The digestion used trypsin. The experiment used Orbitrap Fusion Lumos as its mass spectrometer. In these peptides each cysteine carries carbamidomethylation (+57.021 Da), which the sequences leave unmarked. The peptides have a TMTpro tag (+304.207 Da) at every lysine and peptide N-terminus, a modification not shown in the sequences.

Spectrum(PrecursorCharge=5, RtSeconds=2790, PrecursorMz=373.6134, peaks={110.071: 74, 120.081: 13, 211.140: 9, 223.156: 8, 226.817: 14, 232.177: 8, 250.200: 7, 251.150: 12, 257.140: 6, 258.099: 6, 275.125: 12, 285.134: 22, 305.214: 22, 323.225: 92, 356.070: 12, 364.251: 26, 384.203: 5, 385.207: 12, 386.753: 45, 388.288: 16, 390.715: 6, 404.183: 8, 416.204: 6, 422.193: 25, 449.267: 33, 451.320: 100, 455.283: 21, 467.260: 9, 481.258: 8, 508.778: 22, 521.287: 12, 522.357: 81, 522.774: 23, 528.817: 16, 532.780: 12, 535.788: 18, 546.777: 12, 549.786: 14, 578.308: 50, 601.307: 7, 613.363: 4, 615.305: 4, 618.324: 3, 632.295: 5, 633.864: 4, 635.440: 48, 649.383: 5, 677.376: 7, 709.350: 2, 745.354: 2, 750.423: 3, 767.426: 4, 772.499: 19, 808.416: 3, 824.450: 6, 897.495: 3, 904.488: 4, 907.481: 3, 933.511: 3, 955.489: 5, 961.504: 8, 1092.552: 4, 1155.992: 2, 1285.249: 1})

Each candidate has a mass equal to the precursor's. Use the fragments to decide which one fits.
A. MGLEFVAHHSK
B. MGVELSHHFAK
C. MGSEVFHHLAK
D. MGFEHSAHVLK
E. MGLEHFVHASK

C - MGSEVFHHLAK.

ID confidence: 0.99
Assigned peaks: immonium H 110.071, immonium F 120.081, internal HL-CO 223.156, internal HL 251.150, internal FH-CO 257.140, internal HH 275.125, internal FH 285.134, cleaved tag 305.214, internal VFH 384.203, y4++ 386.753, internal FHH 422.193, y1+ 451.320, y5++ 455.283, y2+ 522.357, y6++ 528.817, b7++ 546.777, b8++ 615.305, y8-H2O++ 633.864, y3+ 635.440, y9-H2O++ 677.376, b4+ 709.350, y4+ 772.499, b5+ 808.416, b6+ 955.489, b7+ 1092.552